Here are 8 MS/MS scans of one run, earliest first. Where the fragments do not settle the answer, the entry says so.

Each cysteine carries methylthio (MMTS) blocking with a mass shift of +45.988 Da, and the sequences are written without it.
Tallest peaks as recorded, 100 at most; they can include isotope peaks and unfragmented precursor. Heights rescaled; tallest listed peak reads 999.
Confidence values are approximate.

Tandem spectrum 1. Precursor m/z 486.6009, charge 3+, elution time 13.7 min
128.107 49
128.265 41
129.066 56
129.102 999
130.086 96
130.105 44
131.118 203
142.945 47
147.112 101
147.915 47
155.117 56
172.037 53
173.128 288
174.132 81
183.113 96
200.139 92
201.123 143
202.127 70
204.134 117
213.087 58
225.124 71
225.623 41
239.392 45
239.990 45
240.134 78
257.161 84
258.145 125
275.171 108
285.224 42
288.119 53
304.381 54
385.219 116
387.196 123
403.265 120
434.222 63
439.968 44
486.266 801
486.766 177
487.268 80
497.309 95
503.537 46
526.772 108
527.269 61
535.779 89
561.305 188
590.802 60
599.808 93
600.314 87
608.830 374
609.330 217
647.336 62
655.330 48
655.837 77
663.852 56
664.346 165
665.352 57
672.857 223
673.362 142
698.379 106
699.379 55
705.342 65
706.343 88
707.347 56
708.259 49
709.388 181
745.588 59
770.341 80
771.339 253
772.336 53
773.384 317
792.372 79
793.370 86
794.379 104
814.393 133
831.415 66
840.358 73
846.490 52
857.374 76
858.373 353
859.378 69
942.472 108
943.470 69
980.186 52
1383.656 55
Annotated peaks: -
Suggested sequence: unassigned

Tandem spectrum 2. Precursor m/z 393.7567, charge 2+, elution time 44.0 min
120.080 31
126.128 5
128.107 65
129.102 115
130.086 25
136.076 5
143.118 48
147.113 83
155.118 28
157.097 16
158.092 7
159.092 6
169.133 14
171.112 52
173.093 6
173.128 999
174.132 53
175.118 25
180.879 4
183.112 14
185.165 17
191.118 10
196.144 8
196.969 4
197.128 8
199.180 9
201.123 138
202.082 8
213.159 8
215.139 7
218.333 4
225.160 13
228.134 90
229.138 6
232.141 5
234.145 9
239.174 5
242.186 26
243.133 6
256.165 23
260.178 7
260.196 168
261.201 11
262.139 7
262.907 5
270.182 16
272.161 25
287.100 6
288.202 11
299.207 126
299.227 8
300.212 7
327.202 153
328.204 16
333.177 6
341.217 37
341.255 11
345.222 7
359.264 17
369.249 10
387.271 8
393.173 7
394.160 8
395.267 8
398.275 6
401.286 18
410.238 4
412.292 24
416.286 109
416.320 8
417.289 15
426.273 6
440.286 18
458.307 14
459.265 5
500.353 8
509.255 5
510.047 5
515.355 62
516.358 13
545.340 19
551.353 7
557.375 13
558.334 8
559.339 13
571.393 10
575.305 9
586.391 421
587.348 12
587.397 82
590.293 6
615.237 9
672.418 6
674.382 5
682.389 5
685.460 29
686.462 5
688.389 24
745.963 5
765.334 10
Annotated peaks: y1-H2O at 129.102 | y1-NH3 at 130.086 | y1 at 147.113 | b2-NH3 at 225.160 | b2 at 242.186 | y2 at 260.196 | y2 isotope at 261.201 | b3 at 299.207 | b3 isotope at 300.212 | b4 at 412.292
Suggested sequence: KIGLDLK
Estimated confidence: about even

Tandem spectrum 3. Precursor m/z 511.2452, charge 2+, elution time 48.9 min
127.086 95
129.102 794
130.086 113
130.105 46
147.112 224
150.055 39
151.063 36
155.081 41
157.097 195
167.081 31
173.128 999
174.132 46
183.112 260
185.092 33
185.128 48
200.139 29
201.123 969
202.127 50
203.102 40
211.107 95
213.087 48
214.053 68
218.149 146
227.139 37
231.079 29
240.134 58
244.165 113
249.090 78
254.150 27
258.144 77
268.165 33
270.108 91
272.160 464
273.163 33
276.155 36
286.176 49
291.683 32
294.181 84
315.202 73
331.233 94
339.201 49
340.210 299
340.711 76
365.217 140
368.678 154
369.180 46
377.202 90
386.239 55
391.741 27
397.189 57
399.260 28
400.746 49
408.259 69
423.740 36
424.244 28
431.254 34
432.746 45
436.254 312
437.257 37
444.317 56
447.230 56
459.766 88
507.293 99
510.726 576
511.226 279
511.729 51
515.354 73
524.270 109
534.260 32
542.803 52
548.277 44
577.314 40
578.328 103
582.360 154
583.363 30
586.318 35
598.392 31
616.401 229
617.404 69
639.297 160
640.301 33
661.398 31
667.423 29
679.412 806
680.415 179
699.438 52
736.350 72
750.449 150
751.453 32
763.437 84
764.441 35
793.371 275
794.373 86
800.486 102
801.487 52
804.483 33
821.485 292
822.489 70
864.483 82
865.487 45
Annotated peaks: y1-H2O at 129.102 | y1-NH3 at 130.086 | y1-H2O isotope at 130.105 | y1 at 147.112 | a2 at 201.123 | a2 isotope at 202.127 | b2-H2O at 211.107 | int VGP at 254.150 | a3 at 258.144 | int GPD at 270.108 | y2 at 276.155 | y6++ at 368.678 | y6++ isotope at 369.180 | y3 at 377.202 | y7++ at 397.189 | y4 at 524.270 | y5 at 639.297 | y5 isotope at 640.301 | y6 at 736.350 | y7 at 793.371 | y7 isotope at 794.373
Suggested sequence: EVGPDFTEK
Estimated confidence: almost certain
PTMs: none | Explained intensity: 29% | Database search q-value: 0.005 | Residues the ladder does not order: E1-V2

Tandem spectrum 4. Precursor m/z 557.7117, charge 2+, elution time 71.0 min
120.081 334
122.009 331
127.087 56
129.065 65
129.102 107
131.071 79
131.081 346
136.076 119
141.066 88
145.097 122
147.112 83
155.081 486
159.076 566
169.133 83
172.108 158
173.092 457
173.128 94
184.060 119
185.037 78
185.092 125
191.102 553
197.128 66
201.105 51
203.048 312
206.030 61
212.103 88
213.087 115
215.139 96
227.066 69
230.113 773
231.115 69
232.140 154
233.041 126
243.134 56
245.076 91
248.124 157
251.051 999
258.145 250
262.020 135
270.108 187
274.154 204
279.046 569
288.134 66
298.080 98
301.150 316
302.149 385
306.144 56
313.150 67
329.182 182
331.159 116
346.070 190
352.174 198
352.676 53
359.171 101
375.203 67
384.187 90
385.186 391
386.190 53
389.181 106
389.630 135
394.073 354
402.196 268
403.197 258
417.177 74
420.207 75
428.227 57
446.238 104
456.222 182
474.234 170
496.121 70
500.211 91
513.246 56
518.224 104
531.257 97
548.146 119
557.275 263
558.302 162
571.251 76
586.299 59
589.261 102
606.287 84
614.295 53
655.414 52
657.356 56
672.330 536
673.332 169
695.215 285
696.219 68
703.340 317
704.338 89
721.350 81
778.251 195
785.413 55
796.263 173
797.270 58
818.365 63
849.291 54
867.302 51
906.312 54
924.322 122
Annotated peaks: -
Suggested sequence: unknown

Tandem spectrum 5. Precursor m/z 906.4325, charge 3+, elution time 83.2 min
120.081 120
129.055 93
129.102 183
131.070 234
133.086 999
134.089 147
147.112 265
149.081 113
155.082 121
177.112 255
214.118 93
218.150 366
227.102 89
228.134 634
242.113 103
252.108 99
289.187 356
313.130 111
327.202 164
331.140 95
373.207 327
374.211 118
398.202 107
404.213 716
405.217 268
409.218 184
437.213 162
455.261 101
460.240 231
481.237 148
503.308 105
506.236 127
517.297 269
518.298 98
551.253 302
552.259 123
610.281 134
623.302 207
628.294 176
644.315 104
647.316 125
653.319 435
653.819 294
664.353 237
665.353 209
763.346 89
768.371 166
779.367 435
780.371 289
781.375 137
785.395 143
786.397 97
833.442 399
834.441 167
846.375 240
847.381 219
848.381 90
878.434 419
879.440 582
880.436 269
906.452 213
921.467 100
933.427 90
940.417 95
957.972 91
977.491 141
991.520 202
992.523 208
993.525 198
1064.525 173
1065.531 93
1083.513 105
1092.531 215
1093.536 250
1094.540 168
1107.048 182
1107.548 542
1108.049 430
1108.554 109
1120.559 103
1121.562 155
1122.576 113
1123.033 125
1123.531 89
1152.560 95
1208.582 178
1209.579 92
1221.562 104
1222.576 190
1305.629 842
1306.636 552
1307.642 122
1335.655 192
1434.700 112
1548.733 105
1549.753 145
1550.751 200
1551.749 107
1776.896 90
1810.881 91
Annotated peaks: -
Suggested sequence: unknown

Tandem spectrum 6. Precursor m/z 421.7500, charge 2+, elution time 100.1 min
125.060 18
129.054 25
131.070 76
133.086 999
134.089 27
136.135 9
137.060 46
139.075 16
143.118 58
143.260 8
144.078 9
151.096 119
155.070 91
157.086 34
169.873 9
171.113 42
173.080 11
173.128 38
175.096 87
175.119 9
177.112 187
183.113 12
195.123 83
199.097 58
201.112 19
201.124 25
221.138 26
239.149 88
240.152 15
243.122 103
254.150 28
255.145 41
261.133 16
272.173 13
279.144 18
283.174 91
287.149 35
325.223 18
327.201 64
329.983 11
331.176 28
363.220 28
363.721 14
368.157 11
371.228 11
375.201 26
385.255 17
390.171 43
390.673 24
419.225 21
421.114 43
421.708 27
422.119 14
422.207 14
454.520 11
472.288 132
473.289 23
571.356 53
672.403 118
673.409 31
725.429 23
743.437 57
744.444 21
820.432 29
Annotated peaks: -
Suggested sequence: none found

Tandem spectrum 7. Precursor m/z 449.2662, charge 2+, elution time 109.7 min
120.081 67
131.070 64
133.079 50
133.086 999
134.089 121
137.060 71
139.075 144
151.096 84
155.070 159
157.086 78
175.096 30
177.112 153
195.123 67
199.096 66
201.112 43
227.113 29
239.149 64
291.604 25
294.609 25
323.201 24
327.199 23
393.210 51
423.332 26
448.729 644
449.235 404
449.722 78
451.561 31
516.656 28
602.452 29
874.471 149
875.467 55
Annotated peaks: -
Suggested sequence: unassigned

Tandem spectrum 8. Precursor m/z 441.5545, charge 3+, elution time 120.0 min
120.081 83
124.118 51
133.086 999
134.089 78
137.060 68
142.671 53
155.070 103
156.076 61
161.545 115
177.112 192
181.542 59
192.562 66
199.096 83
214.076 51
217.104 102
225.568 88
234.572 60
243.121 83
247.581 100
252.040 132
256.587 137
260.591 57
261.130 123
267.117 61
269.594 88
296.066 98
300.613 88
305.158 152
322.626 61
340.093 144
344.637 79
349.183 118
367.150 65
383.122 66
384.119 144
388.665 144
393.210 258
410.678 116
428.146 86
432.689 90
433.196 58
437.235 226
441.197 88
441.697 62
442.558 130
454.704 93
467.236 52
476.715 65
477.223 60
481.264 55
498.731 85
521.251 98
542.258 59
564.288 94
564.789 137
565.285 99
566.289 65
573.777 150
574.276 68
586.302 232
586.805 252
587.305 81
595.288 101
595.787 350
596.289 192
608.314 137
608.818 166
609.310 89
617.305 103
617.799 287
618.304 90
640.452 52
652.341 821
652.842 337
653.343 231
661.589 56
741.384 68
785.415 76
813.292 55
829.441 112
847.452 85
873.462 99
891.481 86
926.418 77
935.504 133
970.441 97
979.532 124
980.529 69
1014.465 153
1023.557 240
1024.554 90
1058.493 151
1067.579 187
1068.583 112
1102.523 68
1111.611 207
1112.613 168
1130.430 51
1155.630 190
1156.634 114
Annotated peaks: -
Suggested sequence: none found

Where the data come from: Taxon: Marchantia polymorpha. The proteins underwent trypsin digestion. The spectra come from Orbitrap Exploris 480, and fragmentation was by HCD.